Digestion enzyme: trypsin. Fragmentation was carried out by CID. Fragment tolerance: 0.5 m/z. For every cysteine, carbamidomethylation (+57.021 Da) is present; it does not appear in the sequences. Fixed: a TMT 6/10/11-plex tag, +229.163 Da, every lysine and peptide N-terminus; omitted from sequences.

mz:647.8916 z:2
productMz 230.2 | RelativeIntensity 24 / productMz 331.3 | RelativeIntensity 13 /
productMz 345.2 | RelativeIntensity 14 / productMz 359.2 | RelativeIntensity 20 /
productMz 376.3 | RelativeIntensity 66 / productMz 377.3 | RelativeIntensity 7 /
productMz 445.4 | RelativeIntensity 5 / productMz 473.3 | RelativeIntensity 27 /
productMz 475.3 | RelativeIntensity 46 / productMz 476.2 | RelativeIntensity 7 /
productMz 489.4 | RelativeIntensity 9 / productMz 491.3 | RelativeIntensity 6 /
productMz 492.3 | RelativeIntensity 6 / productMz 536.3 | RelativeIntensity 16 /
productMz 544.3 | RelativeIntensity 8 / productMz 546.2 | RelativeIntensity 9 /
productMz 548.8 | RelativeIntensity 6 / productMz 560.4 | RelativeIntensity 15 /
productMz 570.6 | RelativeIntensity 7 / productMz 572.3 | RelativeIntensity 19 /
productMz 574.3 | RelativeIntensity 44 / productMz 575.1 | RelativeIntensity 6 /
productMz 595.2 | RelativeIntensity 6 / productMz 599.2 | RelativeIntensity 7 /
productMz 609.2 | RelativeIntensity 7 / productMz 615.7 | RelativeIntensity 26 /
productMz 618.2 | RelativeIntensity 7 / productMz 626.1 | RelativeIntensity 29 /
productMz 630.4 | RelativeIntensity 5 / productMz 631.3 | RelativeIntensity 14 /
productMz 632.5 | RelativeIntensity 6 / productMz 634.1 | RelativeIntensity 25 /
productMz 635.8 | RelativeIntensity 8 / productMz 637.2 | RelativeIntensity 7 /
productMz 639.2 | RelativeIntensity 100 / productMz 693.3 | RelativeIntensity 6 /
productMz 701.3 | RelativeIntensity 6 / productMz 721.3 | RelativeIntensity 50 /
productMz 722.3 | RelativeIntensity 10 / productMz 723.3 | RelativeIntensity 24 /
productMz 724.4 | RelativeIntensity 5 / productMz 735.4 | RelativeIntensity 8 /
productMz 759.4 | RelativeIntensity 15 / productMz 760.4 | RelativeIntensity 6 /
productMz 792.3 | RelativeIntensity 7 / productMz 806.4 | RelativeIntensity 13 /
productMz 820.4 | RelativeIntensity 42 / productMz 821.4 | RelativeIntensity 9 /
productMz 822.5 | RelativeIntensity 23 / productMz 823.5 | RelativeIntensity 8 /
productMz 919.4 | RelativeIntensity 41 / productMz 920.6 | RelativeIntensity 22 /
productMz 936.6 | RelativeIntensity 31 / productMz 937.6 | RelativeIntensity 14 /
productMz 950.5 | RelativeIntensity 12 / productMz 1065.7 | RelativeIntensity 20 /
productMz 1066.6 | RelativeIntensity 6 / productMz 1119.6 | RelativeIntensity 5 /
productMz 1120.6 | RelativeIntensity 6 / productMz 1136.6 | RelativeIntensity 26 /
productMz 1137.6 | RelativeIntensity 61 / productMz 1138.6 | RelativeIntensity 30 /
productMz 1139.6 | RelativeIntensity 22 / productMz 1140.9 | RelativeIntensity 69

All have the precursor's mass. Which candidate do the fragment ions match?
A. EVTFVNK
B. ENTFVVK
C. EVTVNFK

Answer: B

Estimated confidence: 0.85
Could also be: DQVYALK, 0.10
Peak labels (best match): 331.3 [a1] | 359.2 [b1] | 376.3 [y1] | 377.3 [y1 isotope] | 445.4 [a2] | 473.3 [b2] | 475.3 [y2] | 476.2 [y2 isotope] | 546.2 [a3] | 574.3 [b3 or y3] | 639.2 [precursor-H2O 2+] | 693.3 [a4] | 721.3 [b4 or y4] | 792.3 [a5] | 820.4 [b5] | 821.4 [b5 isotope] | 822.5 [y5] | 823.5 [y5 isotope] | 919.4 [b6] | 920.6 [b6 isotope] | 936.6 [y6] | 937.6 [y6 isotope]